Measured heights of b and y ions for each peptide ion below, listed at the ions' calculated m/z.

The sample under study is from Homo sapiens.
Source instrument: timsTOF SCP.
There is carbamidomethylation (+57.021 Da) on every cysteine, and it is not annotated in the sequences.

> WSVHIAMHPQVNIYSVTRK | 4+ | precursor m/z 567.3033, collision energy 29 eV
[295.685,0.55] <y5^2>;
[404.262,1.00] <y3>;
[503.330,0.57] <y4>;
[510.246,0.14] <b4>;
[590.362,0.60] <y5>;
[643.827,0.55] <b11^2>;
[694.367,0.62] <b6>;
[700.848,0.59] <b12^2>;
[753.425,0.48] <y6>;
[757.390,0.54] <b13^2>;
[825.408,0.33] <b7>;
[866.509,0.33] <y7>;
[962.466,0.19] <b8>

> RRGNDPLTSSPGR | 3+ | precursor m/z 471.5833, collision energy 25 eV
[242.641,0.42] <b4^2>;
[300.154,1.00] <b5^2>;
[499.262,0.43] <b9^2>;
[604.305,0.19] <y6>;
[696.354,0.36] <b6>;
[814.442,0.20] <y8>

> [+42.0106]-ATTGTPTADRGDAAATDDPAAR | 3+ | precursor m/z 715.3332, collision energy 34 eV
[316.150,0.59] <b3>;
[373.172,0.24] <b4>;
[414.246,0.45] <y4>;
[474.219,0.54] <b5>;
[644.300,0.35] <y6>;
[700.326,0.33] <b15^2>;
[745.348,0.18] <y7>;
[816.385,0.23] <y8>;
[835.890,1.00] <y17^2>;
[886.414,0.56] <y18^2>;
[887.422,0.48] <y9>;
[914.403,0.25] <b19^2>;
[914.925,0.41] <y19^2>;
[958.459,0.19] <y10>;
[965.448,0.46] <y20^2>

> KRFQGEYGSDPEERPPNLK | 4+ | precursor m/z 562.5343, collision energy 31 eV
[373.701,0.65] <b6^2>;
[427.248,0.39] <y7^2>;
[540.296,1.00] <y9^2>;
[560.330,0.31] <b4>;
[568.345,0.54] <y5>;
[584.773,0.97] <b10^2>;
[669.836,0.97] <y12^2>;
[724.446,0.25] <y6>;
[746.394,0.52] <b6>;
[751.368,0.62] <y13^2>;
[762.342,0.48] <b13^2>;
[982.532,0.52] <y8>;
[1079.584,0.32] <y9>

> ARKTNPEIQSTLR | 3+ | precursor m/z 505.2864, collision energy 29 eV
[288.203,0.06] <y2>;
[302.674,0.20] <y5^2>;
[334.696,0.27] <b6^2>;
[356.240,0.19] <b3>;
[359.216,0.26] <y6^2>;
[389.251,0.25] <y3>;
[399.217,0.48] <b7^2>;
[455.759,0.84] <b8^2>;
[457.288,0.25] <b4>;
[472.264,0.25] <y8^2>;
[476.283,0.65] <y4>;
[519.788,0.19] <b9^2>;
[571.331,0.80] <b5>;
[604.341,1.00] <y5>;
[717.425,0.32] <y6>;
[797.426,0.14] <b7>;
[846.468,0.10] <y7>;
[910.510,0.02] <b8>;
[943.521,0.14] <y8>;
[1038.569,0.08] <b9>

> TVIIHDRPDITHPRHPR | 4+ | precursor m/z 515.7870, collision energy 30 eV
[272.172,0.79] <y2>;
[314.207,0.45] <b3>;
[331.696,0.62] <y5^2>;
[400.225,0.67] <y6^2>;
[409.231,1.00] <y3>;
[507.291,0.84] <y8^2>;
[564.350,0.98] <b5>;
[613.331,0.58] <y10^2>;
[631.349,0.30] <b11^2>;
[662.385,0.56] <y5>;
[799.443,0.46] <y6>;
[817.425,0.36] <y13^2>

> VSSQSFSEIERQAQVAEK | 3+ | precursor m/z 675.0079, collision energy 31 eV
[347.193,0.99] <y3>;
[446.261,0.36] <y4>;
[465.262,0.69] <y8^2>;
[489.230,0.39] <b5>;
[529.783,0.73] <y9^2>;
[574.320,0.49] <y5>;
[586.325,0.47] <y10^2>;
[694.362,0.79] <y12^2>;
[767.897,0.68] <y13^2>;
[773.415,0.31] <y7>;
[811.413,0.87] <y14^2>;
[852.373,0.26] <b8>;
[875.442,0.54] <y15^2>;
[918.958,1.00] <y16^2>;
[962.474,0.39] <y17^2>

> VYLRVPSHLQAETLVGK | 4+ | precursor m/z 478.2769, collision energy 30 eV
[263.139,0.44] <b2>;
[303.203,0.77] <y3>;
[416.287,0.61] <y4>;
[476.772,0.70] <b8^2>;
[517.334,0.48] <y5>;
[532.324,0.61] <b4>;
[533.314,0.52] <b9^2>;
[548.311,0.92] <y10^2>;
[597.343,0.30] <b10^2>;
[631.393,0.28] <b5>;
[632.862,0.53] <b11^2>;
[646.377,1.00] <y6>;
[689.888,0.53] <y13^2>;
[717.414,0.32] <y7>;
[728.445,0.36] <b6>;
[815.477,0.33] <b7>;
[824.481,0.48] <y15^2>;
[845.473,0.42] <y8>;
[952.536,0.62] <b8>;
[958.557,0.32] <y9>;
[1095.616,0.31] <y10>